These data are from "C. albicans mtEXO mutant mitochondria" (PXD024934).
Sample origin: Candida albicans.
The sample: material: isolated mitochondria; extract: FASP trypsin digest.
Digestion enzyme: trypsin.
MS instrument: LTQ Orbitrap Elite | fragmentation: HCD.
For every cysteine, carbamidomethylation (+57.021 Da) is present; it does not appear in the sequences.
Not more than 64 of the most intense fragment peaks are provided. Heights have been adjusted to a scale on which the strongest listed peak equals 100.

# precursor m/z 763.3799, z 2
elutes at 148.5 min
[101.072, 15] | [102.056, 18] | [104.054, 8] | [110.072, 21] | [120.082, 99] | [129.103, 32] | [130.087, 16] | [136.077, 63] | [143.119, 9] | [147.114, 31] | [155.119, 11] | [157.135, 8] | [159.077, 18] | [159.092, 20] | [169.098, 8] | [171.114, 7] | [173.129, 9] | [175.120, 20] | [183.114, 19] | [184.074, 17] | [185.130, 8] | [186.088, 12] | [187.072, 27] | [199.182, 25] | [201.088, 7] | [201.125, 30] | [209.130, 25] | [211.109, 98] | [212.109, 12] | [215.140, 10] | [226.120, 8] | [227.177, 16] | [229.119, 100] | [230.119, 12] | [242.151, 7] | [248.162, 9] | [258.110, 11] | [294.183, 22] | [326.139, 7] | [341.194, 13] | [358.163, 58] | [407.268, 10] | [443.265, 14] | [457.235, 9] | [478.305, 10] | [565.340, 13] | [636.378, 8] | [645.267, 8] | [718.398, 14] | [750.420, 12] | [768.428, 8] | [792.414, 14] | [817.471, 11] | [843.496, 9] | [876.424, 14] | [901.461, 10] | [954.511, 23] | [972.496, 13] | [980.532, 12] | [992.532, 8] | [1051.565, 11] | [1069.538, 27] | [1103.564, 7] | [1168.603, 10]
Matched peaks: 147.114 y1, 294.183 y2, 407.268 y3, 478.305 y4, 565.340 y5, 636.378 y6, 750.420 y7, 954.511 y9, 1069.538 y10, 1168.603 y11, 229.119 b2, 358.163 b3, 457.235 b4, 129.103 y1-H2O, 130.087 y1-NH3, 211.109 b2-H2O, 102.056 a1, 201.125 a2, 157.135 int(AL-CO), 159.077 int(AS), 185.130 int(AL), 186.088 int(NA), 120.082 Imm-F
Best candidate: [Acetyl]-SVEVDGFNASALFK 0.90
Mass error: -0.5 ppm
Intensity explained: 54%
Bonds covered: 11 of 13
Source protein: Oleate-induced peroxisomal protein POX18 (CAALFM_C301420CA, Q5AJ84)
Protein positions: 2-15
Neutral mass: 1524.745 Da